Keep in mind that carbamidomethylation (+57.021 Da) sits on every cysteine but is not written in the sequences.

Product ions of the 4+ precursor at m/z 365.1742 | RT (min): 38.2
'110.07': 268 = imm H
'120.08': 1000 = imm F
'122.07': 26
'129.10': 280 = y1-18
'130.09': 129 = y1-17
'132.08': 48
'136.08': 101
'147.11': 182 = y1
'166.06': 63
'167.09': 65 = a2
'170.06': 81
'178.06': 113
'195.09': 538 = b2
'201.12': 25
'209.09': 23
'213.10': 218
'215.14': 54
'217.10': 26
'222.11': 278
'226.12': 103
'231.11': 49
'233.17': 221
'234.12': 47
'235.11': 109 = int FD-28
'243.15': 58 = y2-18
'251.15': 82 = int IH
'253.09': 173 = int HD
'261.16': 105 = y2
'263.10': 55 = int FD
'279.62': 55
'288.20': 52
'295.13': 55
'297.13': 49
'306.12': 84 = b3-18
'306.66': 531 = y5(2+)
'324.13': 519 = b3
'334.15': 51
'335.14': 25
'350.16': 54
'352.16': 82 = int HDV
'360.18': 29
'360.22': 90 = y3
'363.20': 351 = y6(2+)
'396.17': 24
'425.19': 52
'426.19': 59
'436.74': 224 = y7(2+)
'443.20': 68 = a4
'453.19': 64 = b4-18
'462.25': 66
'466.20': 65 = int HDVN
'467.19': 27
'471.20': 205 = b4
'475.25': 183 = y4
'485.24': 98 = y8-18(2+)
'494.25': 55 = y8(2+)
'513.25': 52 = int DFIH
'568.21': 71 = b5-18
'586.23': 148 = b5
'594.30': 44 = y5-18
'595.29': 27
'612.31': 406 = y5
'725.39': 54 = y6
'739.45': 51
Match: GHEFDFIHDVNK
How sure: firm
Modifications: none
Elemental formula: C66H92N18O20
Theoretical neutral mass: 1456.6735 Da
Precursor mass error: -4.0 ppm
Share of listed intensity explained: 75%
Observed mass: 1456.668 Da
Residues the ladder does not order: G1-H2

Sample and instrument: The sample was sourced from Homo sapiens. Fragmentation used: HCD.